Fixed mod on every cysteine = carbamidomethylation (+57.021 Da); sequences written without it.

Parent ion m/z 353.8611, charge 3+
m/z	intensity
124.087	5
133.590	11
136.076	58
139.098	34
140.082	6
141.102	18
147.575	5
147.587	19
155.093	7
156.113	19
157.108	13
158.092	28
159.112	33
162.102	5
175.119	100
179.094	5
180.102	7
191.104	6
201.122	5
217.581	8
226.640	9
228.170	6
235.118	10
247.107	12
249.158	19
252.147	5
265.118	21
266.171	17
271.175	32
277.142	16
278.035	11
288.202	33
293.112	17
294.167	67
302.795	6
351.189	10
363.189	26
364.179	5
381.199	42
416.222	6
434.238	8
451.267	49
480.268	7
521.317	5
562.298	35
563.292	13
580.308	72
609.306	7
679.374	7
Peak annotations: 175.119 is y1+ +R, 288.202 is y2+ +L, 451.267 is y3+ +Y, 580.308 is y4+ +E, 679.374 is y5+ +V, 294.167 is b2+ +RH, 147.587 is b2++, 381.199 is b3+ +S, 191.104 is b3++, 480.268 is b4+ +V, 609.306 is b5+ +E, 157.108 is y1-H2O+, 158.092 is y1-NH3+, 271.175 is y2-NH3+, 434.238 is y3-NH3+, 562.298 is y4-H2O+, 277.142 is b2-NH3+, 363.189 is b3-H2O+, 266.171 is a2+, 265.118 is int. EY-CO, 293.112 is int. EY, 136.076 is imm(Y)
Sequence: RHSVEYLR [very high, 99%]
Modified residues: none
Chemical formula: C46H74N16O13
Calculated monoisotopic mass: 1058.5621 Da
Error: -0.6 ppm
Intensity explained: 70%
Cleavages seen: 6 of 7
Protein match: Asparagine--tRNA ligase (asnS, B4EVB9)
Species: Proteus mirabilis
Observed mass: 1058.561 Da
Residues whose order the peaks leave open: R1-H2

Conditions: Species listed for the study: Candida albicans and Proteus mirabilis HI4320. Recorded for this sample: strain: HI4320; medium: KBM cell culture medium; treatment: none (unconditioned medium); time: 5 h. Digested with trypsin. Acquisition instrument: Q Exactive HF.